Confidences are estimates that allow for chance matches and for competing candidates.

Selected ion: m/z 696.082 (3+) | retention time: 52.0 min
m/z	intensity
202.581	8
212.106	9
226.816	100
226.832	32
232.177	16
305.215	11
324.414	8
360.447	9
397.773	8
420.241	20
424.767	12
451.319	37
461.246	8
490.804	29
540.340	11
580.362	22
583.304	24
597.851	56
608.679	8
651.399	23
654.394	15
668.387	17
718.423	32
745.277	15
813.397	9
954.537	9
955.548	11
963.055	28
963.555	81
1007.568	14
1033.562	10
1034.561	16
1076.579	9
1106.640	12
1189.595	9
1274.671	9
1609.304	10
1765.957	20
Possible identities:
- [TMTpro]-K[TMTpro]GADVDLQAEK[TMTpro] [0.99]
Elemental formula: C73[13C]21H159N17[15N]6O28; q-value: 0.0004; Residues whose order the peaks leave open: K1-G2, A3-D4
Ion assignments: b6++ (597.851); y1 (451.319); b8++ (718.423); b4++ (490.804); y3 (651.399); y2 (580.362); b7++ (654.394); y6 (1007.568); y7 (1106.640); whole tag (305.215); b5++ (540.340); b2++ (397.773)

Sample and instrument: The sample was digested using trypsin. The mass spectrometer was Orbitrap Fusion Lumos.